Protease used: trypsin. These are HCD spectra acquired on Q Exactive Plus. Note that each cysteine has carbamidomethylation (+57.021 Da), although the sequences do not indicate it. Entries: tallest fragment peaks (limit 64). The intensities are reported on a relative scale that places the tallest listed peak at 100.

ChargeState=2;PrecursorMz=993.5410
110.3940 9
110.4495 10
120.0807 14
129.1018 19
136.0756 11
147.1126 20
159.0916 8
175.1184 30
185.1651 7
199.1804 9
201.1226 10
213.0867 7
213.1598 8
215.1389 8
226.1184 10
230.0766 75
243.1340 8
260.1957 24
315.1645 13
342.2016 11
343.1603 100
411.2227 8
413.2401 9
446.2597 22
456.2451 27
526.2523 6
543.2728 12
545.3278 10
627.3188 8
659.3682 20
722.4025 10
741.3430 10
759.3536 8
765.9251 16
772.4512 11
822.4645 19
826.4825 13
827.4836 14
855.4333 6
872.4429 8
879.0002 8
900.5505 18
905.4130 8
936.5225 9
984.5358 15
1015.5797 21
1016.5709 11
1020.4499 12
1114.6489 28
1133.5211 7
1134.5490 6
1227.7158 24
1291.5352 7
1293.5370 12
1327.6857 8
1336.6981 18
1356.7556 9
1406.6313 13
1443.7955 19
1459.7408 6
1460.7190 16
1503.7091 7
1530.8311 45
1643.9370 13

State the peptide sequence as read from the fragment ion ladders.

The precursor has m/z 993.5410 and charge 2+, which gives a neutral mass of 1985.067 Da.

From a start of water plus a proton (19.018), the y ions read from the C-terminal end:
y1 147.1126: +128.0948 = K
y2 260.1957: +113.0831 = L/I
y? 446.2597: +186.0640 = a mass that would fit W, or A + D, or E + G
y? 545.3278: +99.0681 = V
y? 659.3682: +114.0404 = N
y? 772.4512: +113.0830 = L/I
y? 900.5505: +128.0993 = K
y? 1015.5797: +115.0292 = D
y? 1114.6489: +99.0692 = V
y? 1227.7158: +113.0669 = L/I
y? 1356.7556: +129.0398 = E
y? 1443.7955: +87.0399 = S
y? 1530.8311: +87.0356 = S
Remainder from the last y ion to MH+: 455.24 = a stretch of undetermined residues

b ions read from the N-terminal end; the starting point is a proton (1.007):
b2 230.0766: +229.0693 = a mass that would fit D + N
b3 343.1603: +113.0837 = L/I
b4 456.2451: +113.0848 = L/I
b5 543.2728: +87.0277 = S
b7 759.3536: +216.0808 = a mass that would fit D + T, or E + S
b8 872.4429: +113.0893 = L/I

That gives (229.0693 Da)LLSSELVDKLNV(186.0640 Da)LK; these steps do not settle the rest. I and L are not distinguished.

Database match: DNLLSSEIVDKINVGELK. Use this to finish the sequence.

- DN: calculated 229.070, observed 229.0693
- GE: calculated 186.064, observed 186.0640
Total: 1985.068 Da calculated, 1985.067 Da from the precursor.

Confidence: high
Assigned peaks: 129.1018 y_1-18, 147.1126 y_1, 185.1651 IV-28 internal, 201.1226 LS internal, 213.1598 IV internal, 215.1389 EI-28 internal, 230.0766 b_2, 243.1340 EI internal, 260.1957 y_2, 315.1645 a_3, 342.2016 EIV internal, 343.1603 b_3, 446.2597 y_4, 456.2451 b_4, 526.2523 b_5-17, 543.2728 b_5, 545.3278 y_5, 659.3682 y_6, 722.4025 y_13^2+, 741.3430 b_7-18, 759.3536 b_7, 765.9251 y_14^2+, 772.4512 y_7, 822.4645 y_15^2+, 855.4333 b_16-17^2+, 872.4429 b_8, 879.0002 y_16^2+, 900.5505 y_8, 984.5358 precursor-18^2+, 1015.5797 y_9, 1114.6489 y_10, 1227.7158 y_11, 1327.6857 b_12, 1356.7556 y_12, 1443.7955 y_13, 1530.8311 y_14, 1643.9370 y_15